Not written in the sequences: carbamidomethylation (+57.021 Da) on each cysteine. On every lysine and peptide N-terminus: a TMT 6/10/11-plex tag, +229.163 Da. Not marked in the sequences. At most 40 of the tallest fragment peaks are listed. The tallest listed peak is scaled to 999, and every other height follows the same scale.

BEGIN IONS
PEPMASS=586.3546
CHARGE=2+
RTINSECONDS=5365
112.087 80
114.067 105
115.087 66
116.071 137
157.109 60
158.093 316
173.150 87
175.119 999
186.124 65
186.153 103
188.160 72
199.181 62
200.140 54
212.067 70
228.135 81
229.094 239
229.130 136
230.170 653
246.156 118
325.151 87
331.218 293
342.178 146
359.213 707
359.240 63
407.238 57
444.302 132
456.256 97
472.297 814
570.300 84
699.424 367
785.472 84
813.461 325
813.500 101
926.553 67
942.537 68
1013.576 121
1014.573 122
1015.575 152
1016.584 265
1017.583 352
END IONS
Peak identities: 175.119 y1 | 246.156 y2 | 359.240 y3 | 813.500 y7 | 359.213 b1 | 472.297 b2 | 699.424 b4 | 813.461 b5 | 926.553 b6 | 157.109 y1-H2O | 158.093 y1-NH3 | 229.130 y2-NH3 | 456.256 y4-NH3 | 570.300 y5-NH3 | 331.218 a1 | 444.302 a2 | 785.472 a5 | 200.140 internal IN-CO | 228.135 internal IN | 229.094 internal NN | 342.178 internal INN | 112.087 immonium R-NH3 | 230.170 intact tag
Likeliest peptide: ELINNIAR
Chance of being right: 99%
Close rivals: n/a
Elemental formula: C48[13C]4H91N14[15N]O15 | Precursor mass error: +1.9 ppm | Bond coverage: 6 of 7 | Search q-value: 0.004 | Protein: ATP synthase subunit beta, chloroplastic (atpB, Q4G3C8) | Position in protein: 167-174 | Measured neutral mass: 1170.695 Da | Order taken from the database: I3-N4

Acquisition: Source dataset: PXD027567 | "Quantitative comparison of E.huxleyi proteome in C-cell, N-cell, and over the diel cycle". Organism of origin: Emiliania huxleyi. Peptides were generated by digestion with trypsin. MS2 spectra: HCD, acquired on Q Exactive HF.